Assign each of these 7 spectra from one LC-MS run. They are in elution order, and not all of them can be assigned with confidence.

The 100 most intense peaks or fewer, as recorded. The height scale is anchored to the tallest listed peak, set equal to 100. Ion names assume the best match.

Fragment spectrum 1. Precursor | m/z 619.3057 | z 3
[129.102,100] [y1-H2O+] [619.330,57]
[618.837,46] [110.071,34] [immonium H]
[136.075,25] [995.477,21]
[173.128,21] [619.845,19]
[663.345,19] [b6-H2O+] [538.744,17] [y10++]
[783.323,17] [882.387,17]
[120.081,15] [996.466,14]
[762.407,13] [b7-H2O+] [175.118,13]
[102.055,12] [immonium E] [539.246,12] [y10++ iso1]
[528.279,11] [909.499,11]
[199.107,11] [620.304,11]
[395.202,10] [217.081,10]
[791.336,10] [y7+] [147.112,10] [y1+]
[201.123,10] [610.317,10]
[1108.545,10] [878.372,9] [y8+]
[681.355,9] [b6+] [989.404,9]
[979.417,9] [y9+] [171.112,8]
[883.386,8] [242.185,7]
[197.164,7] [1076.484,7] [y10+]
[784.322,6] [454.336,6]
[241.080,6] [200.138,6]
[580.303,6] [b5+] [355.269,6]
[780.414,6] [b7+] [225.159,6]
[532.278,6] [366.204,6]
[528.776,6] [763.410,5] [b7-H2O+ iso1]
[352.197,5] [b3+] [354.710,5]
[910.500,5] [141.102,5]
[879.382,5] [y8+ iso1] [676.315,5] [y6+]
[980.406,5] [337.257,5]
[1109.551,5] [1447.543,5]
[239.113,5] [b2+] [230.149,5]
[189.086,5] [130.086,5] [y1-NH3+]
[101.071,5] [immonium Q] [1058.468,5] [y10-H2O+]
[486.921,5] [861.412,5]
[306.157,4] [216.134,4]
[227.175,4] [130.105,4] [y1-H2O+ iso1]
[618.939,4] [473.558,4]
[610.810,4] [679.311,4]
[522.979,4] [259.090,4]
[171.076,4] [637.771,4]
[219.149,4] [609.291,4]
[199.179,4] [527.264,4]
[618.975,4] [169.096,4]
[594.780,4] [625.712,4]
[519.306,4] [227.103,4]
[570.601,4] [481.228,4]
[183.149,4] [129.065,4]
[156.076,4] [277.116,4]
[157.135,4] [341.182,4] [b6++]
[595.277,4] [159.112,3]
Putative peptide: THIEVTVPTSN[Deamidated]GDQTQK
How sure: highly likely

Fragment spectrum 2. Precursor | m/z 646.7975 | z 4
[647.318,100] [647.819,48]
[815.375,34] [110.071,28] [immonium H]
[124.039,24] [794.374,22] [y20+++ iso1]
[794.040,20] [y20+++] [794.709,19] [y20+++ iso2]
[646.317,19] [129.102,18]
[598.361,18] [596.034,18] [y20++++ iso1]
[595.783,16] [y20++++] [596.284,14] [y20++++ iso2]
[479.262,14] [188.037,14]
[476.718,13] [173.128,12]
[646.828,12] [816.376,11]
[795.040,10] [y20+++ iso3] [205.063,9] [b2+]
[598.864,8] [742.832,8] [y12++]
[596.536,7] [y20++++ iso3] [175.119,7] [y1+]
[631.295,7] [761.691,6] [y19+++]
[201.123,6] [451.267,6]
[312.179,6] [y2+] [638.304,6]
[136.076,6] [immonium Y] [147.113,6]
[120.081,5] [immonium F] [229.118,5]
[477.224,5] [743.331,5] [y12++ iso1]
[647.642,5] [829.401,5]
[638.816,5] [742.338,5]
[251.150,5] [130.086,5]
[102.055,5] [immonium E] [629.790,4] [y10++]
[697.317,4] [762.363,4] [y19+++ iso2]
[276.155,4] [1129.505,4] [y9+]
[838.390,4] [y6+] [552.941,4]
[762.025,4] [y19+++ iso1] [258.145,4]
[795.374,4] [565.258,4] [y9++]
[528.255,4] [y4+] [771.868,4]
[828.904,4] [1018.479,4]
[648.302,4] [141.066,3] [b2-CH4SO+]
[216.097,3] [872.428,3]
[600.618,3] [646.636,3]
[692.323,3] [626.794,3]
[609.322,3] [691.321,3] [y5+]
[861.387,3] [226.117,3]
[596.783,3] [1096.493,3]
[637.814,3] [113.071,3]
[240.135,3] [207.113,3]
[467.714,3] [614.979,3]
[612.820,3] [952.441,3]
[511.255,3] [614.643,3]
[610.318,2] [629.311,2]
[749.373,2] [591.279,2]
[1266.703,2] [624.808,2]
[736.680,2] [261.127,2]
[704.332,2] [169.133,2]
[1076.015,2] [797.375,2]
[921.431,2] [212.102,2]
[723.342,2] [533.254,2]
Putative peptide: GM[Oxidation]PPQSVVC[Carbamidomethyl]KPQ[Deamidated]EPGHFYSEHR
How sure: less likely
Next best: GM[Oxidation]PPQ[Deamidated]SVVC[Carbamidomethyl]KPQEPGHFYSEHR (less likely); GM[Oxidation]PPQSVVC[Carbamidomethyl]KPQEPGHFYSEHR via the M+1 peak (less likely)

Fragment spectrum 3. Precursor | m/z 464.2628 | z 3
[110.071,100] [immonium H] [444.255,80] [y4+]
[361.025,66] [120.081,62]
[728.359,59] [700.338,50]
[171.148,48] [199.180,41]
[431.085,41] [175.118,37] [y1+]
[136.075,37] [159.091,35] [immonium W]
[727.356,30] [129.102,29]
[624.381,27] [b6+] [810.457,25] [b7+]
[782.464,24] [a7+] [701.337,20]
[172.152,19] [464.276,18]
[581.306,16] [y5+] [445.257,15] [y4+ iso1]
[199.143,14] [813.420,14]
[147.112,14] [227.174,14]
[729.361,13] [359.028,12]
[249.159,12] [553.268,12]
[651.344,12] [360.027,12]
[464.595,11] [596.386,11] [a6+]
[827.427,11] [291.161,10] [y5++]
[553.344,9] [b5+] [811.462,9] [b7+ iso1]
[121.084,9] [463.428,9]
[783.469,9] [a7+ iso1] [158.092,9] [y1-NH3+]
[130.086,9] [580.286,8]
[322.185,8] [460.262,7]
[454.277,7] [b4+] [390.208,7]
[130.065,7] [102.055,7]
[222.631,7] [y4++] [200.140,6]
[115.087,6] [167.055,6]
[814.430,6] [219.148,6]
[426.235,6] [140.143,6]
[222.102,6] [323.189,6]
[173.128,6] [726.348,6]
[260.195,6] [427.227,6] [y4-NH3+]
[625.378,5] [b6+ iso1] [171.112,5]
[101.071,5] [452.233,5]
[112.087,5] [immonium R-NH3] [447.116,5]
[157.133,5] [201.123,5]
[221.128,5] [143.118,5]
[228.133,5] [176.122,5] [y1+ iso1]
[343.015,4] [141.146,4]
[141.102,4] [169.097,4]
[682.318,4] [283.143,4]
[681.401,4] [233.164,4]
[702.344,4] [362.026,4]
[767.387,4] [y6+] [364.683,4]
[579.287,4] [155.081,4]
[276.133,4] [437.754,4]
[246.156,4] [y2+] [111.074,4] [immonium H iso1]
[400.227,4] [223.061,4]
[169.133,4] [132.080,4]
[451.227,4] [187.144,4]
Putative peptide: [Formyl]-RVGIVAWHPTAR
How sure: less likely

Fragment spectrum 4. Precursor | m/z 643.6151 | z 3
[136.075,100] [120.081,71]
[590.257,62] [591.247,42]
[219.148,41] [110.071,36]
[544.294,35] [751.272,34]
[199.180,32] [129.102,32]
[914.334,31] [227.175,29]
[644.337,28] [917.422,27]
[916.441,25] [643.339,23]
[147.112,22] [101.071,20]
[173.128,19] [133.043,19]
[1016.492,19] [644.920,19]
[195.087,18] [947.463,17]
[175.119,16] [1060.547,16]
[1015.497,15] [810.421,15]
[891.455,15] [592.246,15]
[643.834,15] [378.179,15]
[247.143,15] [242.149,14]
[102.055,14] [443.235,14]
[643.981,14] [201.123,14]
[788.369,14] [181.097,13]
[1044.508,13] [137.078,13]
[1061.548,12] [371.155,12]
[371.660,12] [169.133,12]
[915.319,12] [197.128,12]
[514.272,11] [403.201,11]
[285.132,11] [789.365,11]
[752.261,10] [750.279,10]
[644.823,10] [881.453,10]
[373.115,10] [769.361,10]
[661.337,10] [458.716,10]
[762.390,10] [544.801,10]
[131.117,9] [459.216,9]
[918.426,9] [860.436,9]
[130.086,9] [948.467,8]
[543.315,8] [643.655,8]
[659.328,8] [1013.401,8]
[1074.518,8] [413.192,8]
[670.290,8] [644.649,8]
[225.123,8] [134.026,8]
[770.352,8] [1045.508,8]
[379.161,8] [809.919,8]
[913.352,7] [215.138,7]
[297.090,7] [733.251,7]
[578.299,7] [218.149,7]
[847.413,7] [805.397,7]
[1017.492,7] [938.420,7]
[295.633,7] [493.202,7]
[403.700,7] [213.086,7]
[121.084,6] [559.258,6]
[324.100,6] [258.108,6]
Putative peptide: unidentified

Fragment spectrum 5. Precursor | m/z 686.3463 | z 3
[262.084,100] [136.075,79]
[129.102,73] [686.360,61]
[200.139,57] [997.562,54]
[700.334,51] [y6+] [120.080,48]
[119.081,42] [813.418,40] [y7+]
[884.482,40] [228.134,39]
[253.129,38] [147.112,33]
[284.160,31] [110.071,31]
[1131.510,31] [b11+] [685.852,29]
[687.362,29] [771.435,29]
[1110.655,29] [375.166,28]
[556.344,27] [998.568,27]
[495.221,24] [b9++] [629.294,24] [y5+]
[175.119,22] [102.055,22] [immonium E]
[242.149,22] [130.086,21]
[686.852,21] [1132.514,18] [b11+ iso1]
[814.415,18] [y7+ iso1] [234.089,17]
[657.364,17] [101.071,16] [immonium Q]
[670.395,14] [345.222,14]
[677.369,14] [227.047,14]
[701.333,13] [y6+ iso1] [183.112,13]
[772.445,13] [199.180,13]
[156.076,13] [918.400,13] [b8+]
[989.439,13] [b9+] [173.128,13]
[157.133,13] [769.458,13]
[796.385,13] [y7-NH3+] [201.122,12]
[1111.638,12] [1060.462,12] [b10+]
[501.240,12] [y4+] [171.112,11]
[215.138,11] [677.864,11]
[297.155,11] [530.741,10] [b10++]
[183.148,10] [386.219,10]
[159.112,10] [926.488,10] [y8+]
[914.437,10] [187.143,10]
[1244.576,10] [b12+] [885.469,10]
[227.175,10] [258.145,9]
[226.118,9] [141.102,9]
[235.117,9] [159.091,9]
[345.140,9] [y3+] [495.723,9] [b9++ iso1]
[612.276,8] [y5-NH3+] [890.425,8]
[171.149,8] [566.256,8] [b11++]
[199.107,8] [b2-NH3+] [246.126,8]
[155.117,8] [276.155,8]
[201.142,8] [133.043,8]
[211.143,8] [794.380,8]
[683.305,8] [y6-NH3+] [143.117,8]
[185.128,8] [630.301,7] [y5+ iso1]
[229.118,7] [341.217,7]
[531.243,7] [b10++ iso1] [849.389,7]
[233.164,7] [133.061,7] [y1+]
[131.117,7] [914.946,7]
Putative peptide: KSESEVEEAAAIIAQRPDN
How sure: almost certain

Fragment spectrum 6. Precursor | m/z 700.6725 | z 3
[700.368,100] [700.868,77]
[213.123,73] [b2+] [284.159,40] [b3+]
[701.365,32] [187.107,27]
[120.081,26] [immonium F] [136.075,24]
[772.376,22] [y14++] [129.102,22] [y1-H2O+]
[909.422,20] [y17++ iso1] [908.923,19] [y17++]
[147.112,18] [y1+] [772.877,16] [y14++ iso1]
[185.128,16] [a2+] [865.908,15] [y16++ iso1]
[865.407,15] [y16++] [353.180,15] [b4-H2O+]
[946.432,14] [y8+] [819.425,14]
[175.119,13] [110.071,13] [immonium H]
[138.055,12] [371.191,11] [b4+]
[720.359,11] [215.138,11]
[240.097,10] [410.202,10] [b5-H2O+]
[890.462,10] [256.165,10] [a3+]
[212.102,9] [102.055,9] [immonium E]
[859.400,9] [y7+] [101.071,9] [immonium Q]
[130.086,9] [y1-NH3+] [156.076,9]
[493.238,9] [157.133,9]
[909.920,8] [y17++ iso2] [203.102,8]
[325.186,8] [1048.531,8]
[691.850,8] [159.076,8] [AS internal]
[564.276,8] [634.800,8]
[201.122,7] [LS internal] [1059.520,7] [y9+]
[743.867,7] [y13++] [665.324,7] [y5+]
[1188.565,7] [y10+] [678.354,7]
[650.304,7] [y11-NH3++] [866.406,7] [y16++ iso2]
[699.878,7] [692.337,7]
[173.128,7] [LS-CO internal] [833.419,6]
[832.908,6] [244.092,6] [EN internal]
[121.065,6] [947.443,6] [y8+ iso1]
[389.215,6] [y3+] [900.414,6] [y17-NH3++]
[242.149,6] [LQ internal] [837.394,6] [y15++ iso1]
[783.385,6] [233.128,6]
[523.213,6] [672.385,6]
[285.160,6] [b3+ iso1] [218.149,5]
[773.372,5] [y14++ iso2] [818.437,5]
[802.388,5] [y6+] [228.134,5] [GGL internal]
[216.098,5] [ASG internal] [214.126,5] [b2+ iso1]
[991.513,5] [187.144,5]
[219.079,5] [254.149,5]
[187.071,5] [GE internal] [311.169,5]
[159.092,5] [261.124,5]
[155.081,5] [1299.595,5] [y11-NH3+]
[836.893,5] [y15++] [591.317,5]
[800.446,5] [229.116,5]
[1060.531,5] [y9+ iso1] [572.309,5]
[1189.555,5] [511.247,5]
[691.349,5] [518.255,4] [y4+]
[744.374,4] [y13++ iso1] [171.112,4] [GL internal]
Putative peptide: [Formyl]-LAASGEGGLQELSGHFENQK
How sure: highly likely

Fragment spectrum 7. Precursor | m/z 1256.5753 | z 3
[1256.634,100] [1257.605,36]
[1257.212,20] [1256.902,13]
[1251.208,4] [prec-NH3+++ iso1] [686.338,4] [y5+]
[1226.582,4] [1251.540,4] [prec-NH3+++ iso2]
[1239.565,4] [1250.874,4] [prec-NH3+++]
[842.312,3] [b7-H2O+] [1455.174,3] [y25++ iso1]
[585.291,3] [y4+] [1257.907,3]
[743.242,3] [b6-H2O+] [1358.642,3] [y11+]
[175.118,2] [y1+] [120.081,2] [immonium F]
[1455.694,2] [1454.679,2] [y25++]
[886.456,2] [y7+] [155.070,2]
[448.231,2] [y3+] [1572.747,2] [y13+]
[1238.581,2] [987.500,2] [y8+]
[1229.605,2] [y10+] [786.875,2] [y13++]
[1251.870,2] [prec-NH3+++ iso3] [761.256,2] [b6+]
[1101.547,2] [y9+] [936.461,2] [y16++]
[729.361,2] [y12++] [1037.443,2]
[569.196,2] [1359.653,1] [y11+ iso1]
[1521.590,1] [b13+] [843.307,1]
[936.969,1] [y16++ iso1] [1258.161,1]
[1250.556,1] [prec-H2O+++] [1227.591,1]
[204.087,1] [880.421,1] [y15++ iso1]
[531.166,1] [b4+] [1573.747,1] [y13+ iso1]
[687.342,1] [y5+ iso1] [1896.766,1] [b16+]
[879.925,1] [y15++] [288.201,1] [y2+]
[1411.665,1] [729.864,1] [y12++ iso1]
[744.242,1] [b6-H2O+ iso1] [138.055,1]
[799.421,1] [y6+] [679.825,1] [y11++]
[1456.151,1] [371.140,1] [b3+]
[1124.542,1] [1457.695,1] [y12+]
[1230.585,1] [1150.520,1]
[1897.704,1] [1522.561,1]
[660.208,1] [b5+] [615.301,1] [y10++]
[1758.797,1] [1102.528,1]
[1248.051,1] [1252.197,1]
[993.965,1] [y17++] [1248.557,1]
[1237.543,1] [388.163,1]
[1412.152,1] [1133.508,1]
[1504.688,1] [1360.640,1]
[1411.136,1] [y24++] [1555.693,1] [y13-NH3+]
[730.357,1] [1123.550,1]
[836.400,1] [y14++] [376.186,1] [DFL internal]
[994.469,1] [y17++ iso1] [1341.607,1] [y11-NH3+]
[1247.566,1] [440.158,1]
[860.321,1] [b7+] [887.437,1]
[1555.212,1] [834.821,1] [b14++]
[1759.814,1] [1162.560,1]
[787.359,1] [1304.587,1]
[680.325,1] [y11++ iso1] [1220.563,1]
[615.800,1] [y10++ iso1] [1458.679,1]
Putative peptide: C[Carbamidomethyl]LN[Ammonia-loss]C[Carbamidomethyl]ETVSSKDEDFLDLSVDVEQNTSITHC[Carbamidomethyl]LR
How sure: more likely than not

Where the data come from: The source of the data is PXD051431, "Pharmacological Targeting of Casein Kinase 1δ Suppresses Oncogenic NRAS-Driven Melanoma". The sample was sourced from Homo sapiens. The study asks how oncogenic NRAS Q61 mutants are stabilised in melanoma and identifies CK1δ and the deubiquitinase USP46 as regulators. Tandem affinity purification coupled to mass spectrometry was used to find interactors of FLAG-S-tagged NRAS Q61R and USP46, compared with an empty vector control, in melanoma cells. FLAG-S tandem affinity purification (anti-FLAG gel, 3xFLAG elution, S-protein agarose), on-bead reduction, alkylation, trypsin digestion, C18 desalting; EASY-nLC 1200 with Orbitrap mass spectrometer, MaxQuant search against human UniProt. Recorded for this sample: material: cells; treatment: bait: FLAG-S-USP46; extract: tandem affinity purification (anti-FLAG then S-protein). For digestion, trypsin was used. MS instrument: Q Exactive | fragmentation: HCD.